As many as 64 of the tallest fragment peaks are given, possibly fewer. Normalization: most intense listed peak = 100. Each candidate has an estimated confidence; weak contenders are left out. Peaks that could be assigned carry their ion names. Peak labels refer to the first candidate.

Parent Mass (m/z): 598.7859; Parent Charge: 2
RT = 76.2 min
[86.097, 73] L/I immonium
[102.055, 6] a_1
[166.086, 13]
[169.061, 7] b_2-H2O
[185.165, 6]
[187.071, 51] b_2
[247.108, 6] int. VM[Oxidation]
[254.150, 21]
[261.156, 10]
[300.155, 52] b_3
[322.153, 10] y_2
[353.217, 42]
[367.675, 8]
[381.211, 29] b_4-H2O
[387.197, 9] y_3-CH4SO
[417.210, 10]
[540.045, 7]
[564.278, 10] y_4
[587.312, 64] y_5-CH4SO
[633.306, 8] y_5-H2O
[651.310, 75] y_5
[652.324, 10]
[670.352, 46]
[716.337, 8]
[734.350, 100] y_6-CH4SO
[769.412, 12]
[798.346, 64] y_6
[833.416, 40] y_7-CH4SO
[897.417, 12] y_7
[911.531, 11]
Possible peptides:
  EGLVM[Oxidation]SLEM[Oxidation]R, probability 99%
Modifications: oxidation on M5 and oxidation on M9 | Explained intensity: 75% | Bond coverage: 6 of 9 | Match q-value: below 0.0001 | Source protein: glutamate synthase (ferredoxin) (CHLRE_12g514050v5, A0A2K3D3L7) | Protein's organism: Chlamydomonas reinhardtii | Order taken from the database: E1-G2, L7-E8, M9-R10

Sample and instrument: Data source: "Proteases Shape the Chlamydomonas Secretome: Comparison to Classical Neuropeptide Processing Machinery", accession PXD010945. Sample organism: Chlamydomonas reinhardtii. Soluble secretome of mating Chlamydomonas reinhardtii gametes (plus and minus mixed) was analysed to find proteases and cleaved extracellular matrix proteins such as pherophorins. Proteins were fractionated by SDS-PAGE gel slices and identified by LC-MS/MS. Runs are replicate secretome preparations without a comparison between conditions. Sample conditions: material: soluble secretome of mating gametes; extract: SDS-PAGE gel slice, tryptic digest. Digestion protease: trypsin. Run on Orbitrap Fusion.